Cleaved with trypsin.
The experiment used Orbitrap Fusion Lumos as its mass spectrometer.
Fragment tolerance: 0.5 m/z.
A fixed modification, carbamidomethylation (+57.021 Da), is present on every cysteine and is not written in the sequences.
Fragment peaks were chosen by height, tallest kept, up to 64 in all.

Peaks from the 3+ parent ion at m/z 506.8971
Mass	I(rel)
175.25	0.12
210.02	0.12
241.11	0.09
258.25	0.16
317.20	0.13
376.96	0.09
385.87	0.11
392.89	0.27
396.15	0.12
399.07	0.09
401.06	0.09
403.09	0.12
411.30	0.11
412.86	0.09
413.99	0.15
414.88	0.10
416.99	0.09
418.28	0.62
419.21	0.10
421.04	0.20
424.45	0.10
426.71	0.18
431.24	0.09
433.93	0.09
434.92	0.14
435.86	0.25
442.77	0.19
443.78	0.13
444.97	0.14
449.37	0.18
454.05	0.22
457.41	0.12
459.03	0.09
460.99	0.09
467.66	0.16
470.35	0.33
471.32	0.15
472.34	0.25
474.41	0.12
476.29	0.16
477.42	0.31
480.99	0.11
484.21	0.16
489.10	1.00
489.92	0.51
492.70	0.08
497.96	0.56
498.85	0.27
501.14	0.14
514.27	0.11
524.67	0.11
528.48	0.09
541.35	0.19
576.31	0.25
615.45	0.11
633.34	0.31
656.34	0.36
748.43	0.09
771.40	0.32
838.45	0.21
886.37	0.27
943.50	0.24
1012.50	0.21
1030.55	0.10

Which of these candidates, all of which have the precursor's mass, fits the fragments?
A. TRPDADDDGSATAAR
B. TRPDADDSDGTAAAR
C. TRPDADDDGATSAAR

Option A: TRPDADDDGSATAAR.

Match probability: 99%
Labelled peaks: 175.25 -> y1, 317.20 -> y3, 418.28 -> y4, 576.31 -> y6, 633.34 -> y7, 748.43 -> y8, 258.25 -> b2, 470.35 -> b4, 541.35 -> b5, 656.34 -> b6, 771.40 -> b7, 886.37 -> b8, 943.50 -> b9, 501.14 -> p-H2O^3, 419.21 -> y4 13C